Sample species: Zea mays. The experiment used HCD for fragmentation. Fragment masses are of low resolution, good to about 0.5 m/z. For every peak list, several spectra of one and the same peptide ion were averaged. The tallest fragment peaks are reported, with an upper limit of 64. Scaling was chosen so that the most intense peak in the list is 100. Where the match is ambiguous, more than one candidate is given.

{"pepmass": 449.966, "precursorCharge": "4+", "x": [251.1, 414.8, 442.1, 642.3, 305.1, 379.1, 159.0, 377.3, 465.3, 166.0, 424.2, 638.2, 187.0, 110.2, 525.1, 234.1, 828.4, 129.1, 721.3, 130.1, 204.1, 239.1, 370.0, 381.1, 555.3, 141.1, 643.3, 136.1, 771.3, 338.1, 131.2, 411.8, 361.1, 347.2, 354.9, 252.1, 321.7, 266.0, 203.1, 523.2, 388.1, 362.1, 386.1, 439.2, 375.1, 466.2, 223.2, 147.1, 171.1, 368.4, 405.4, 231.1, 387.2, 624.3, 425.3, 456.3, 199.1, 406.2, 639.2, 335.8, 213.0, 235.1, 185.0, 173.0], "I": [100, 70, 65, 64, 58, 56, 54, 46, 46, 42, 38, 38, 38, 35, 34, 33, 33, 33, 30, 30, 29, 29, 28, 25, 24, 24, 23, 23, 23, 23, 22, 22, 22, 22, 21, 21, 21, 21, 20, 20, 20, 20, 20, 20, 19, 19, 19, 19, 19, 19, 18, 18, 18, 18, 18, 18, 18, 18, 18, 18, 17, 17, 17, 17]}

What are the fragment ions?
147.1 y1 +K
204.1 y2 +G
305.1 y3 +T
442.1 y4 +H
555.3 y5 +I
642.3 y6 +S
321.7 y6 2+
771.3 y7 +E
828.4 y8 +G
414.8 y8 2+
465.3 y9 2+ +T
251.1 b2 +IH
379.1 b3 +Q
523.2 b5 +SG
638.2 b6 +D
129.1 y1-H2O
624.3 y6-H2O
721.3 b7-H2O
223.2 a2
110.2 immonium H
639.2 b6 isotope
643.3 y6 isotope

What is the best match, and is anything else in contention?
{"IHQSGDTETGESIHTGK": "firm"}

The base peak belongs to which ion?
Identity of m/z 251.1: b2 - the first 2 residues (IH), charge 1+.

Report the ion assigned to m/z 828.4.
m/z 828.4, ion y8, the last 8 residues (GESIHTGK), charge 1+.